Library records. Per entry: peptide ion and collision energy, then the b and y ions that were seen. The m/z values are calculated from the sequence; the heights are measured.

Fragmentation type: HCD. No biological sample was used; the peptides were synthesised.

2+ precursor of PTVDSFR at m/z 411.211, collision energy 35
175.12; 42 [y1]
199.11; 25 [b2]
322.19; 10 [y2]
409.22; 52 [y3]
524.25; 41 [y4]
623.31; 67 [y5]
724.36; 100 [y6]

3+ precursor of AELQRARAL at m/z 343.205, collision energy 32
132.10; 9 [y1]
201.09; 12 [b2]
203.14; 6 [y2]
293.69; 5 [y5^2]
357.72; 90 [y6^2]
359.24; 5 [y3]
413.24; 17 [b7^2]
414.26; 100 [y7^2]
430.28; 21 [y4]
478.79; 67 [y8^2]
586.38; 1 [y5]
598.33; 2 [b5]
714.44; 2 [y6]

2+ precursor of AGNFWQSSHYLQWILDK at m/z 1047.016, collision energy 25
129.07; 1 [b2]
147.11; 23 [y1]
243.11; 19 [b3]
262.14; 55 [y2]
375.22; 100 [y3]
390.18; 25 [b4]
488.31; 50 [y4]
576.26; 26 [b5]
674.39; 52 [y5]
704.32; 21 [b6]
710.33; 29 [b12^2]
759.39; 6 [y12^2]
791.35; 8 [b7]
802.45; 27 [y6]
803.37; 46 [b13^2]
852.43; 44 [y13^2]
859.91; 17 [b14^2]
878.38; 6 [b8]
915.53; 27 [y7]
916.45; 5 [b15^2]
925.96; 22 [y14^2]
973.96; 13 [b16^2]
982.99; 13 [y15^2]
1011.50; 8 [y16^2]
1015.44; 20 [b9]
1078.59; 27 [y8]
1178.50; 19 [b10]
1215.65; 26 [y9]
1291.59; 33 [b11]
1302.68; 28 [y10]
1389.72; 55 [y11]
1419.64; 46 [b12]
1517.77; 30 [y12]
1605.72; 23 [b13]
1703.85; 14 [y13]
1718.81; 31 [b14]
1831.89; 16 [b15]
1946.92; 8 [b16]

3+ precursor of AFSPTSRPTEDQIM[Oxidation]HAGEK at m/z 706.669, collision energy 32
147.11; 9 [y1]
219.11; 55 [b2]
306.14; 18 [b3]
333.18; 13 [y3]
404.21; 17 [y4]
522.74; 2 [y9^2]
541.27; 20 [y5]
686.31; 6 [y12^2]
688.31; 19 [y6]
801.39; 7 [y7]
807.88; 9 [y14^2]
858.40; 31 [y15^2]
906.93; 100 [y16^2]
929.45; 7 [y8]
950.45; 87 [y17^2]
986.45; 3 [b18^2]
1023.98; 3 [y18^2]

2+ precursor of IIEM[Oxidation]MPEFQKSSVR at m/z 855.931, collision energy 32
175.12; 16 [y1]
227.18; 14 [b2]
356.22; 21 [b3]
448.25; 6 [y4]
539.29; 9 [y9^2]
704.40; 5 [y6]
742.85; 18 [y12^2]
799.39; 7 [y13^2]
851.47; 7 [y7]
1077.57; 100 [y9]